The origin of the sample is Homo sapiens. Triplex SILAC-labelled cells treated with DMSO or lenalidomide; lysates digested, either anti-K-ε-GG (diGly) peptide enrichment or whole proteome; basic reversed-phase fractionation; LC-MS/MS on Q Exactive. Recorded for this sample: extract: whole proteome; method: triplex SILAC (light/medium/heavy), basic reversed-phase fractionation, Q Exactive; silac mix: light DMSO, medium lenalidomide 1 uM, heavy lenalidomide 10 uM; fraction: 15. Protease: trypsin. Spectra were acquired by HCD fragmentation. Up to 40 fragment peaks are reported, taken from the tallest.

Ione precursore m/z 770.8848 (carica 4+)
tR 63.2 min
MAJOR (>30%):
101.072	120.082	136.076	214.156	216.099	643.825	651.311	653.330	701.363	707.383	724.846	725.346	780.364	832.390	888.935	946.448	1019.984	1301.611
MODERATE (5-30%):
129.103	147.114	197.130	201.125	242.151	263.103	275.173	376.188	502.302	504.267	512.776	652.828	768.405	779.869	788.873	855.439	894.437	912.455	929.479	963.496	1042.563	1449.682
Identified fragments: 147.114 is y1+ +K; 275.173 is y2+ +Q; 502.302 is y4+ +NL; 768.405 is y6+ +HE; 855.439 is y7+ +S; 1301.611 is y12+; 651.311 is y12++; 724.846 is y13++ +F; 788.873 is y14++ +Q; 832.390 is y15++ +S; 888.935 is y16++ +L; 946.448 is y17++ +D; 1019.984 is y18++ +F; 242.151 is b2+ +QI; 929.479 is b8+; 1042.563 is b9+ +L; 652.828 is b11++ +FD; 129.103 is y1-H2O+; 376.188 is y6-NH3++; 779.869 is y14-H2O++; 780.364 is y14-NH3++; 912.455 is b8-NH3+; 512.776 is b9-H2O++; 643.825 is b11-H2O++; 101.072 is a1+; 214.156 is a2+; 201.125 is int(LS); 216.099 is int(SQ); 263.103 is int(FD); 120.082 is imm F; 653.330 is b11++ M+1; 725.346 is y13++ M+1
Proposed peptides:
  QINQKDTTLFDLSQFGSSNTSHENLQK [0.99]
Formula: C131H206N38O48
Monoisotopic mass: 3079.4847 Da
Mass error: +8.2 ppm
Explained intensity: 85%
Bonds covered: 14 of 26
From protein: DNA mismatch repair protein Msh3 (MSH3, P20585)
Position in protein: 189-215
Residues the ladder does not order: Q1-I2, N3-T8, G16-T20, H22-E23, N24-L25